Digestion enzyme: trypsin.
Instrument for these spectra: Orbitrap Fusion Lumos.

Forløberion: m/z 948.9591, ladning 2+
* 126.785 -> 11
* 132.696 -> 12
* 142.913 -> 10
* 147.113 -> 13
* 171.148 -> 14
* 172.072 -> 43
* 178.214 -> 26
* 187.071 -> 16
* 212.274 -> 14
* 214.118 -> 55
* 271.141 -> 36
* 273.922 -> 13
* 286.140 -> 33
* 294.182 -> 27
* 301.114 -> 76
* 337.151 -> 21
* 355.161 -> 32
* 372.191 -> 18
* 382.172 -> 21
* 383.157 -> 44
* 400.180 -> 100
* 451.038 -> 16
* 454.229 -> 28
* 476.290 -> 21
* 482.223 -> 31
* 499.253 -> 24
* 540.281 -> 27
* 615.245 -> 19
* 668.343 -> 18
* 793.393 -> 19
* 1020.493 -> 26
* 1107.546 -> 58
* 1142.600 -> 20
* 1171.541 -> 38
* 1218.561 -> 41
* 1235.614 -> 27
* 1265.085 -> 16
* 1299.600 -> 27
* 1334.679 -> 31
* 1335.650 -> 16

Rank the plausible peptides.
1. VNGEVVQSSNTNQM[Oxidation]VFK - almost certain, 99%

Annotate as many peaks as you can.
{"y1": 147.113, "int(NG)": 172.072, "int(GE)": 187.071, "b2": 214.118, "b3": 271.141, "int(GEV)": 286.140, "y2": 294.182, "int(NGE)": 301.114, "b4-H2O": 382.172, "b4-NH3": 383.157, "b4": 400.180, "y4-CH4SO": 476.290, "b5-NH3": 482.223, "b5": 499.253, "y4": 540.281, "y5": 668.343, "y10-CH4SO": 1107.546, "y10": 1171.541, "y11": 1299.600}

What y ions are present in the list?
y1, y2, y4, y5, y10 and y11.

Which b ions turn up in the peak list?
b2, b3, b4 and b5.